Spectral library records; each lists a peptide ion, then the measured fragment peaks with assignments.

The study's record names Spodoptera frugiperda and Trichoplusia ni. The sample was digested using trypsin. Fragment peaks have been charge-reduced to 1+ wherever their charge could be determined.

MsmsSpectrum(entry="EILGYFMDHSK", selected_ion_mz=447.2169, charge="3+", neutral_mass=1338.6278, mz_values=[110.072,120.081,127.087,129.066,129.102,130.086,136.076,143.118,144.081,147.113,156.077,158.092,169.133,171.092,171.113,173.128,175.119,183.055,185.165,187.108,191.118,193.097,197.129,199.180,201.123,215.103,215.139,221.092,225.099,225.124,227.175,233.165,234.146,243.135,253.093,261.160,280.165,283.142,288.203,353.193,371.205,385.258,391.239,452.226,486.231,501.316,502.319,520.252,548.252,565.310,581.379,599.257,613.346,617.272,617.306,630.356,631.359,678.393,694.347,744.444,746.327,749.358,764.339,984.428], intensity_values=[16,100,4,11,17,8,51,5,17,15,4,4,6,4,4,4,28,4,5,60,10,32,28,9,4,21,26,5,7,4,4,21,5,4,5,6,3,6,4,4,12,9,3,22,8,5,7,4,4,27,10,4,5,16,6,8,30,35,3,9,4,9,30,5], ann=["imm(H)","imm(F)","","","y1-H2O","y1-NH3","imm(Y)","","","y1","","","","","","","","","","","","","","","","","a2","","","b2-H2O","","","y2","b2","","","","","","y3-H2O","y3","","","","y4","","","","","","","y5-H2O","","y5","","","","","","","y6-H2O","","y6","y8"])
Match confidence: 0.99

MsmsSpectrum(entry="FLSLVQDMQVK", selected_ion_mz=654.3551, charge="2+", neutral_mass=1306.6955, mz_values=[110.072,120.081,129.102,130.086,136.076,147.113,155.118,171.113,173.129,175.119,183.112,185.165,187.144,199.180,200.140,201.123,211.108,213.160,228.134,233.165,244.093,246.181,247.075,258.145,260.106,261.160,263.102,282.181,296.197,300.191,314.205,330.181,343.161,348.192,356.229,357.212,358.107,359.176,374.240,375.133,392.160,415.269,428.249,443.266,474.200,485.180,486.166,503.192,505.280,525.267,543.279,584.246,585.232,602.261,620.306,674.317,730.354,731.340,748.365,802.373,847.433,960.518,1030.524,1047.550], intensity_values=[5,100,7,6,7,9,2,1,16,3,2,4,2,2,3,19,2,2,7,74,5,7,2,2,6,30,3,3,4,7,2,22,8,13,5,7,3,2,6,12,2,4,3,3,5,3,4,6,16,2,4,2,3,5,14,3,3,12,17,1,23,7,3,27], ann=["","imm(F)","y1-H2O","y1-NH3","","y1","","","internal LS-CO","","internal LS-H2O","internal LV-CO","","","internal VQ-CO","internal LS","","internal LV","internal VQ","a2","internal QD","y2","internal DM","","internal MQ","b2","","internal SLV-H2O","internal LSL-H2O","internal SLV","internal LSL","b3-H2O","internal VQD","b3","y3-H2O","y3-NH3","","internal MQV","y3","internal QDM","","","internal SLVQ","b4-H2O","internal VQDM","","","internal QDMQ","y4","","","","","","y5","","y6-H2O","y6-NH3","y6","","y7","y8","y9-NH3","y9"])
Match confidence: 0.99

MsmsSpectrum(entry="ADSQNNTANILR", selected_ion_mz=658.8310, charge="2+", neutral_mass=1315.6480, mz_values=[110.071,115.087,129.102,130.086,136.076,141.066,147.113,158.092,159.076,166.061,175.119,181.061,187.071,198.087,199.071,203.066,212.103,216.098,226.082,234.124,239.066,240.097,242.113,244.165,249.159,251.149,256.092,271.173,273.119,274.101,277.154,288.202,291.129,313.113,330.140,370.208,384.147,401.215,401.287,498.302,515.329,579.360,586.366,669.400,687.413,714.378,784.434,801.456,881.451,898.475,915.499,927.387,948.562,991.486,1008.518,1025.549,1026.532,1040.474,1043.562,1061.515,1064.519,1130.591,1203.536,1316.691], intensity_values=[31,5,18,6,43,24,8,6,19,10,75,11,43,10,6,8,6,42,8,6,6,10,6,12,33,15,14,13,26,9,11,47,7,12,7,8,10,7,21,6,39,36,63,7,56,5,16,55,5,33,100,19,23,7,10,10,15,42,8,5,6,8,11,9], ann=["","","","","","","","y1-NH3","a2","","y1","","b2","internal SQ-H2O","","internal DS","","internal SQ","","","","","","","","","b3-H2O","y2-NH3","","b3","","y2","","","internal SQN","","b4-H2O","","y3","y4-NH3","y4","","y5","y6-H2O","y6","","y7-NH3","y7","","y8-NH3","y8","","","","","y9-H2O","y9-NH3","","y9","","","y10","",""])
Match confidence: 0.99

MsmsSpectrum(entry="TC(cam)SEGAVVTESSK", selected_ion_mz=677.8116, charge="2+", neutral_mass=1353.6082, mz_values=[110.072,119.082,129.102,130.086,133.043,136.076,143.082,145.097,147.113,157.061,171.076,175.119,183.113,189.088,199.072,200.139,201.124,210.022,216.099,217.082,218.060,220.075,223.108,227.048,228.134,231.097,234.091,234.145,240.098,248.071,251.103,258.109,262.086,311.171,320.125,321.177,327.131,329.182,331.106,339.169,345.141,349.120,349.175,416.212,426.201,432.213,444.209,450.221,461.236,508.736,533.259,551.268,650.336,691.327,749.404,820.451,877.463,879.402,890.437,917.423,1006.507,1016.465,1093.537,1184.542], intensity_values=[16,100,19,8,10,11,4,12,15,4,18,6,4,4,4,14,4,6,5,6,3,4,31,22,14,4,18,10,10,5,9,18,46,4,8,25,5,3,5,3,9,7,6,5,7,6,8,14,4,9,4,42,32,4,20,10,36,7,6,21,14,6,43,3], ann=["","","y1-H2O","y1-NH3","imm(C(cam))","","","","y1","","","","internal VT-H2O","internal SE-CO","internal SE-H2O","","internal VT","","","internal SE","","internal C(cam)S-CO","","","internal GAV","internal TE","a2","y2","internal EGA-H2O","internal C(cam)S","","internal EGA","b2","","","y3","","","b3-H2O","","internal SEGA","b3","","","","y4-H2O","","y4","","","y5-H2O","y5","y6","","y7","","y9","","","","y10","","y11",""])
Match confidence: 0.99

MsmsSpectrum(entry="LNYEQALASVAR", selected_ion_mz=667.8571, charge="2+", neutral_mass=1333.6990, mz_values=[110.072,112.076,120.081,129.102,130.086,136.043,136.076,141.066,147.113,157.097,159.076,174.055,175.107,175.119,181.064,183.113,185.092,185.165,197.128,199.108,200.139,202.050,203.103,211.108,213.087,215.139,226.118,227.102,228.134,231.096,233.165,249.123,249.159,250.121,262.139,272.172,277.117,293.112,314.134,335.149,336.150,356.144,382.106,388.152,391.198,406.156,409.208,432.256,481.174,495.189,503.291,508.277,552.312,606.223,616.378,687.415,709.317,726.343,815.473,889.373,944.516,1002.459,1107.577,1131.503], intensity_values=[21,15,82,47,100,11,79,15,44,32,12,16,56,30,14,18,68,9,13,23,10,9,45,15,9,13,21,19,52,14,9,16,11,16,33,12,33,9,20,24,33,10,31,24,11,11,48,14,16,25,26,14,10,10,27,37,11,12,41,28,31,31,30,21], ann=["","","","","","","imm(Y)","","","","","","","y1","","","","","","","a2","","","b2-NH3","","","","","b2","","","","","","","","","","","","","","","","b3","","","y4","","","y5","","","","y6","y7","","","y8","","y9","","y10",""])
Match confidence: 0.99

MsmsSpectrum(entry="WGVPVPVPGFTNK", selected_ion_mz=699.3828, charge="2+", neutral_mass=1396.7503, mz_values=[110.072,115.087,120.081,129.102,130.065,130.086,133.086,136.076,141.102,143.082,147.113,155.082,158.092,159.092,169.097,169.134,170.060,175.119,184.112,185.165,186.088,197.128,199.181,215.139,226.119,227.082,243.133,244.108,254.150,261.156,263.139,279.134,293.114,294.181,298.155,299.171,302.150,343.175,362.204,385.186,393.250,403.197,406.198,440.229,457.244,498.269,500.215,509.277,517.242,518.227,535.254,539.297,566.295,645.333,646.324,663.346,762.412,842.451,859.467,882.451,958.537,960.554,1055.589,1100.530], intensity_values=[3,4,9,5,17,2,3,6,2,3,5,4,3,10,2,47,2,5,4,2,2,28,2,2,3,12,4,65,2,3,3,2,3,7,5,2,4,9,4,2,3,3,2,8,2,2,2,2,3,3,4,2,2,5,7,100,3,2,50,2,2,2,18,2], ann=["","","imm(F)","y1-H2O","","y1-NH3","","","","","y1","internal PG","","imm(W)","","internal VP-CO","","","","","","internal VP","","","","","","b2","internal GVP","y2","","","","internal PVP","","","internal PGF","b3","y3","","internal VPVP","internal PGFT","","b4","","internal PVPGF","","y4","internal PGFTN","","","b5","y5","y6-H2O","y6-NH3","y6","y7","","y8","","y9","","y10",""])
Match confidence: 0.99